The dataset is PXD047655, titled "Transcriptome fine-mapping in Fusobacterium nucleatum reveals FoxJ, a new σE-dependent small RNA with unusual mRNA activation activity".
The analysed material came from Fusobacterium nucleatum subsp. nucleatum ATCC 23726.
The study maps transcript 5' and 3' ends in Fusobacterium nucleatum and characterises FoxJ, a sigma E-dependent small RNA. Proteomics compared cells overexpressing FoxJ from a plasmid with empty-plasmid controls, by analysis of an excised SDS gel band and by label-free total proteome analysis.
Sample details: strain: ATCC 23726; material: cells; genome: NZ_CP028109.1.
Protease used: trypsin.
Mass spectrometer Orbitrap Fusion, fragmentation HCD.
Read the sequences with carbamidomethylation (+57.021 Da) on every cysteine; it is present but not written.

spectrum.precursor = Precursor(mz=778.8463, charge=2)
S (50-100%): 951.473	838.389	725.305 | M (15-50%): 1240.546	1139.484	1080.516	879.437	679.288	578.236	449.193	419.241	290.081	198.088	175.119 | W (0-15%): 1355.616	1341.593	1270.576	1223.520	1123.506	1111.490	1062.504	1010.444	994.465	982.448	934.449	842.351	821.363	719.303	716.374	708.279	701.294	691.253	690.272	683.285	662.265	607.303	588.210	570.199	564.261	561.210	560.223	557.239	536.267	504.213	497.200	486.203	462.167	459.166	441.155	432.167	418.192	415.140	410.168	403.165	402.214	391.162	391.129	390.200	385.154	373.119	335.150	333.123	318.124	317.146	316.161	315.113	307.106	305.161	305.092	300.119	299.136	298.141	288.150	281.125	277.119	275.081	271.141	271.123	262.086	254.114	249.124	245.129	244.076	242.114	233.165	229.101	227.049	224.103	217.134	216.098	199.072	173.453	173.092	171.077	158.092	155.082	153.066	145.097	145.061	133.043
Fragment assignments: 175.119 [y1 +R]; 335.150 [y2 +C]; 449.193 [y3 +N]; 578.236 [y4 +E]; 725.305 [y5 +F]; 838.389 [y6 +I]; 951.473 [y7 +L]; 1080.516 [y8 +E]; 1240.546 [y9 +C]; 1341.593 [y10 +T]; 145.061 [b2 +GS]; 216.098 [b3 +A]; 317.146 [b4 +T]; 719.303 [b7 +CEL]; 158.092 [y1-NH3]; 318.124 [y2-NH3]; 432.167 [y3-NH3]; 560.223 [y4-H2O]; 561.210 [y4-NH3]; 708.279 [y5-NH3]; 821.363 [y6-NH3]; 934.449 [y7-NH3]; 1062.504 [y8-H2O]; 1223.520 [y9-NH3]; 198.088 [b3-H2O]; 299.136 [b4-H2O]; 459.166 [b5-H2O]; 588.210 [b6-H2O]; 701.294 [b7-H2O]; 145.097 [internal-AT-CO]; 155.082 [internal-AT-H2O]; 173.092 [internal-AT]; 244.076 [internal-TC-H2O]; 249.124 [internal-FE-CO]; 262.086 [internal-TC]; 275.081 [internal-NC]; 277.119 [internal-FE]; 290.081 [internal-CE]; 315.113 [internal-ATC-H2O]; 333.123 [internal-ATC]; 373.119 [internal-TCE-H2O]; 385.154 [internal-CEL-H2O]; 390.200 [internal-IFE]; 391.129 [internal-TCE]; 391.162 [internal-FEN]; 403.165 [internal-CEL]; 462.167 [internal-ATCE]; 504.213 [internal-TCEL]; 133.043 [imm. C(cam)]
Top candidate: GSATCELIFENCR
ID confidence: 99%
Theoretical neutral mass: 1555.6759 Da; Precursor error: +1.4 ppm; Explained intensity: 67%; Backbone bonds with an ion: 11 of 12; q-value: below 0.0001; Source protein: Acyl-CoA dehydrogenase, C-terminal domain protein (bcd2, D5RDU9); Protein positions: 208-220; Residues whose order the peaks leave open: G1-S2